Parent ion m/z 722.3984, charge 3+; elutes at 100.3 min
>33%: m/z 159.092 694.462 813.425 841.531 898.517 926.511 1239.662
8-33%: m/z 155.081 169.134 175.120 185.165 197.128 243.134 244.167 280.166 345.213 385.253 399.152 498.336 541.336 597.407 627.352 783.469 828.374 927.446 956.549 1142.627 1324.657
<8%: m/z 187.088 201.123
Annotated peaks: {"694.462": "y_6", "926.511": "b_7", "1239.662": "y_11", "898.517": "a_7", "159.092": "imm. W", "813.425": "b_6", "841.531": "y_7", "169.134": "internal PV-CO", "399.152": "internal PGED", "1324.657": "b_11", "197.128": "internal PV", "597.407": "y_5", "385.253": "y_3", "1142.627": "y_10", "627.352": "b_5", "243.134": "internal LE", "956.549": "y_8", "155.081": "internal PG", "498.336": "y_4", "175.120": "y_1"}
Leading candidate: RLEEVWLPGEDFPVILPR
How sure: 99%
Runners-up: none
Calculated monoisotopic mass: 2164.1681 Da; Matched intensity: 80%; Bond coverage: 11 of 17; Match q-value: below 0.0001; Order not shown by the fragments: R1-V5, G9-E10, L16-P17

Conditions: The analysed material came from Microbacterium sp. Recorded for this sample: strain: HG3. Protease used: trypsin. Measurements were performed with Q Exactive HF as the instrument.